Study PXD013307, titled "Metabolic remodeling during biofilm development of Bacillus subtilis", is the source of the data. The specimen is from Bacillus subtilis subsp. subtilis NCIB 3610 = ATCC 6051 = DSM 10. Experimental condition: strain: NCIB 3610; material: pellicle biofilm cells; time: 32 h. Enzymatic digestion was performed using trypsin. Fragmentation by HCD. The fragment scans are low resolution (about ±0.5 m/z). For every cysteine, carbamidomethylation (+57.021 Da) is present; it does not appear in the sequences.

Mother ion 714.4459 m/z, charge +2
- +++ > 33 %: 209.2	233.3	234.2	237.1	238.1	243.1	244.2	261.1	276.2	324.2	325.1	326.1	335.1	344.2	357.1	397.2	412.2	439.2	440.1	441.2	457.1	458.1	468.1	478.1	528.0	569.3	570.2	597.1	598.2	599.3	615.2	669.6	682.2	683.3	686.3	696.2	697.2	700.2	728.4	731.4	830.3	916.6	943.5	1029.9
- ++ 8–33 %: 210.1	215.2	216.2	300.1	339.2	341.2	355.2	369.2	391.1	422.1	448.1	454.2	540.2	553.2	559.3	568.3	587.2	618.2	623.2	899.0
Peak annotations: {"y2 +SK": 234.2, "y3 +T": 335.1, "y4 +I": 448.1, "y6 +GL": 618.2, "y7 +L": 731.4, "y8 +V": 830.3, "y9 +I": 943.5, "b2 +KD": 244.2, "b3 +L": 357.1, "b3-H2O": 339.2, "a2": 216.2}
Rank 1: KDLQIVLGLITSK (99%)
Chemical formula: C65H118N16O19
Error: +0.9 ppm
Share of listed intensity explained: 17%
Protein: Uncharacterized protein YxjH (yxjH, P42319)
Species: Bacillus subtilis
Precursor neutral mass: 1426.877 Da
Order not fixed by the main ion series: K1-D2, G8-L9, S12-K13